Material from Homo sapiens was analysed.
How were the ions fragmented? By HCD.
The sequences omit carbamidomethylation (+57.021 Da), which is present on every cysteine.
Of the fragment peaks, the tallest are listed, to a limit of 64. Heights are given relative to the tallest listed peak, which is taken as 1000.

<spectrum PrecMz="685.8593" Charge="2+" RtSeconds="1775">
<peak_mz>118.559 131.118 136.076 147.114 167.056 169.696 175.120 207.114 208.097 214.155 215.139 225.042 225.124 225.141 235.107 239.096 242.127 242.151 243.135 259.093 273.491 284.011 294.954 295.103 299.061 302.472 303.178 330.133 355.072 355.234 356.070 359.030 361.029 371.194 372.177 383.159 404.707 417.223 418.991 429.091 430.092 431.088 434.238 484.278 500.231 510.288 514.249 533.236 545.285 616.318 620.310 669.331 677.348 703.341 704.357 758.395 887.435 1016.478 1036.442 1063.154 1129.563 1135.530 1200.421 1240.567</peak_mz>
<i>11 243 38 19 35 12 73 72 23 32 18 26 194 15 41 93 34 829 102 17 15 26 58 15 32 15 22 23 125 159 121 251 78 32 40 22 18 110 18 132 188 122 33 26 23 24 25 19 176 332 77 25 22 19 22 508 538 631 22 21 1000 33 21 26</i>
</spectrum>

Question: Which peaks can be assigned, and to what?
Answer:
ion	m/z
y1	175.120
a2	214.155
internal LE-CO	215.139
b2-NH3	225.124
b2	242.151
internal LE	243.135
internal EE	259.093
y2	303.178
internal EEA	330.133
b3	355.234
internal QLE	371.194
internal LEE	372.177
y3	417.223
b4	484.278
y9-NH3++	500.231
y4	545.285
y5	616.318
y11-H2O++	620.310
p-NH3++	677.348
y7	758.395
y8	887.435
y9	1016.478
y10	1129.563

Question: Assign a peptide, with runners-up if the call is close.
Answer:
1. LQLEEAAAQNQR (99%)

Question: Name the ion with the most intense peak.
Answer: The ion at m/z 1129.563 is y10, corresponding to the last 10 residues (LEEAAAQNQR), charge 1+.

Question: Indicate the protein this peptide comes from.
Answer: RUN domain-containing protein 3A (RUNDC3A, Q59EK9), residues 291 to 302.

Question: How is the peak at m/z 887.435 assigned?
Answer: The ion observed at m/z 887.435 is y8. It represents the last 8 residues (EAAAQNQR), charge 1+.

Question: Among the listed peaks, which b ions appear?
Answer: b2, b3 and b4.